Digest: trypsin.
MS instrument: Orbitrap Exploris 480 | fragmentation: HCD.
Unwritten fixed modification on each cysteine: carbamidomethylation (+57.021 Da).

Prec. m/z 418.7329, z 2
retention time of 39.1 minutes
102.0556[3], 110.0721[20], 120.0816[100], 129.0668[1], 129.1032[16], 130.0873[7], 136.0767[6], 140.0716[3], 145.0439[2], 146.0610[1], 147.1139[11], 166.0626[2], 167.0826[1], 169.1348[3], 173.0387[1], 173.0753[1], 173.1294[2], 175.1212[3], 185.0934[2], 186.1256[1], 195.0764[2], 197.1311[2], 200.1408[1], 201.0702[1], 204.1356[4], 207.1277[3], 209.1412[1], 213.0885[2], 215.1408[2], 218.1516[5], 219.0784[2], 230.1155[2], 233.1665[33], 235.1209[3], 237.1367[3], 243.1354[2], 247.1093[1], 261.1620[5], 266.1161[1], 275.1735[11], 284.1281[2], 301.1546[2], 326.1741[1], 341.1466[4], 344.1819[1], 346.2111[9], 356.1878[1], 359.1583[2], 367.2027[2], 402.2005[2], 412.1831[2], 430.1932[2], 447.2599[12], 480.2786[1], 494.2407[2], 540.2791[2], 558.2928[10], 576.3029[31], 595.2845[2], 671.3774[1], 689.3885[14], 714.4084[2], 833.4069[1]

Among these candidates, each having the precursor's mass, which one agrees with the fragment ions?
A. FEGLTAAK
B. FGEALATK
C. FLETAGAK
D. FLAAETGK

It is C, FLETAGAK. A count of matched b and y ions gives 3 for A, 2 for B, 8 for C and 5 for D.

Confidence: firm, 99%
Ions assigned:
  147.11 y1
  218.15 y2
  275.17 y3
  346.21 y4
  447.26 y5
  576.30 y6
  689.39 y7
  261.16 b2
  129.10 y1-H2O
  130.09 y1-NH3
  200.14 y2-H2O
  558.29 y6-H2O
  671.38 y7-H2O
  233.17 a2
  129.07 AG internal
  215.14 LE-CO internal
  230.12 TAG internal
  243.14 LE internal
  301.15 TAGA internal
  326.17 LET-H2O internal
  344.18 LET internal
  359.16 ETAG internal
  102.06 Imm-E
  120.08 Imm-F